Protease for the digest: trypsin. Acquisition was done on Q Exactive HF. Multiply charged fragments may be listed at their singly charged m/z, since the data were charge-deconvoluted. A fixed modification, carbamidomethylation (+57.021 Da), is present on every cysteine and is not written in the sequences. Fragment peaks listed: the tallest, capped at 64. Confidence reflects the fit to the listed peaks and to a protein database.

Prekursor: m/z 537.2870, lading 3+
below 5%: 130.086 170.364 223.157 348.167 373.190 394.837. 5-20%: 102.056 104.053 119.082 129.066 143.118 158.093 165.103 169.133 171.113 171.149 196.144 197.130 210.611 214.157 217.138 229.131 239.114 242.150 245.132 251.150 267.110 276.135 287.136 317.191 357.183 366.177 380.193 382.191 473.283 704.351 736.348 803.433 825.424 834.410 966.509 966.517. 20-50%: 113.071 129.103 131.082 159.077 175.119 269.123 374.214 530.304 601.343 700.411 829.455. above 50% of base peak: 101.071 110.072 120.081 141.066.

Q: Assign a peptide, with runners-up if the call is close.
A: GTQLMLHEVAGVGAAR, 0.99

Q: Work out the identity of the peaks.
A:
ion	m/z
y1+	175.12
y3+	317.19
y4+	374.21
y5+	473.28
y6+	530.30
y7+	601.34
y8+	700.41
y9+	829.46
y10+	966.51
b2+	159.08
b3+	287.14
y1-NH3+	158.09
y2-NH3+	229.13
y4-NH3+	357.18
b2-H2O+	141.07
b3-H2O+	269.12
a2+	131.08
internal-AG	129.07
internal-VA-CO	143.12
internal-VA	171.11
internal-QL-CO	214.16
internal-LM-CO	217.14
internal-LH-CO	223.16
internal-HE-CO	239.11
internal-QL	242.15
internal-LM	245.13
internal-LH	251.15
internal-HE	267.11
internal-HEV-H2O	348.17
internal-HEV	366.18
internal-QLM	373.19
internal-LHE	380.19
internal-MLH	382.19
imm Q	101.07
imm E	102.06
imm M	104.05
imm H	110.07

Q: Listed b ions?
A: b2 and b3.

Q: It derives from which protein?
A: Probable cytosol aminopeptidase (pepA, Q0K7F5), residues 65 to 80.